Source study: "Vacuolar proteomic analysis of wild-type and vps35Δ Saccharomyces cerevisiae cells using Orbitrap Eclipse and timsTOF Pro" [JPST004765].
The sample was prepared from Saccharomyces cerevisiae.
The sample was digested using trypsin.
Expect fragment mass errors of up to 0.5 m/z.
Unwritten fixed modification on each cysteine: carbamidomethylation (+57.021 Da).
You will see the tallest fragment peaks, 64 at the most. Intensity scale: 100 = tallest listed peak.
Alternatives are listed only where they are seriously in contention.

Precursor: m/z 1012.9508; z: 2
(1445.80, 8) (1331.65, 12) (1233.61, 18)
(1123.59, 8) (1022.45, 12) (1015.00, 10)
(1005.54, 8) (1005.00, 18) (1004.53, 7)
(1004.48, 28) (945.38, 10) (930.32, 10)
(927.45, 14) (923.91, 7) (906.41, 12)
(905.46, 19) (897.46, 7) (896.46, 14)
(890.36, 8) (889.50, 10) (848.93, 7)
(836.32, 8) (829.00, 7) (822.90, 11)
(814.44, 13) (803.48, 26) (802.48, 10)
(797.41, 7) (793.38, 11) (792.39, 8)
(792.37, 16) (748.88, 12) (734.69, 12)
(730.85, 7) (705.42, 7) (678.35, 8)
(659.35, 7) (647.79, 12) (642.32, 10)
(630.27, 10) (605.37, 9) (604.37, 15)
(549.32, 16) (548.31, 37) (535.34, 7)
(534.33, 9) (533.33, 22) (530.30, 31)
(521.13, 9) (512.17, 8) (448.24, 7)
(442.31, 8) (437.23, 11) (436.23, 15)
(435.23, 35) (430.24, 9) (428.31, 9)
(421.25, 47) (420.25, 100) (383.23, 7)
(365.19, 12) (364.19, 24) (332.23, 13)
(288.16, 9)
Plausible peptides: {"SEFALEDNDDSPTAIDASK": "almost certain"}
Modifications: none | Formula: C84H129N21O37 | Monoisotopic mass: 2023.8858 Da | Error: +0.6 ppm | Taxon: Saccharomyces cerevisiae | Termini: one end was not made by the enzyme | Stretches of unproven order: S1-F3, E6-D7, D16-K19
Peak labels:
(1445.80, 8)(?) (1331.65, 12)(?) (1233.61, 18)(y12)
(1123.59, 8)(?) (1022.45, 12)(?) (1015.00, 10)(?)
(1005.54, 8)(?) (1005.00, 18)(?) (1004.53, 7)(?)
(1004.48, 28)(y10) (945.38, 10)(?) (930.32, 10)(?)
(927.45, 14)(?) (923.91, 7)(?) (906.41, 12)(b8)
(905.46, 19)(?) (897.46, 7)(?) (896.46, 14)(?)
(890.36, 8)(?) (889.50, 10)(y9) (848.93, 7)(?)
(836.32, 8)(?) (829.00, 7)(?) (822.90, 11)(?)
(814.44, 13)(?) (803.48, 26)(?) (802.48, 10)(y8)
(797.41, 7)(?) (793.38, 11)(?) (792.39, 8)(?)
(792.37, 16)(b7) (748.88, 12)(?) (734.69, 12)(?)
(730.85, 7)(?) (705.42, 7)(y7) (678.35, 8)(?)
(659.35, 7)(b6-H2O) (647.79, 12)(?) (642.32, 10)(?)
(630.27, 10)(?) (605.37, 9)(?) (604.37, 15)(y6)
(549.32, 16)(b5 13C) (548.31, 37)(b5) (535.34, 7)(?)
(534.33, 9)(y5 13C) (533.33, 22)(y5) (530.30, 31)(b5-H2O)
(521.13, 9)(?) (512.17, 8)(?) (448.24, 7)(?)
(442.31, 8)(?) (437.23, 11)(?) (436.23, 15)(?)
(435.23, 35)(b4) (430.24, 9)(?) (428.31, 9)(?)
(421.25, 47)(?) (420.25, 100)(y4) (383.23, 7)(?)
(365.19, 12)(?) (364.19, 24)(b3) (332.23, 13)(?)
(288.16, 9)(y3-NH3)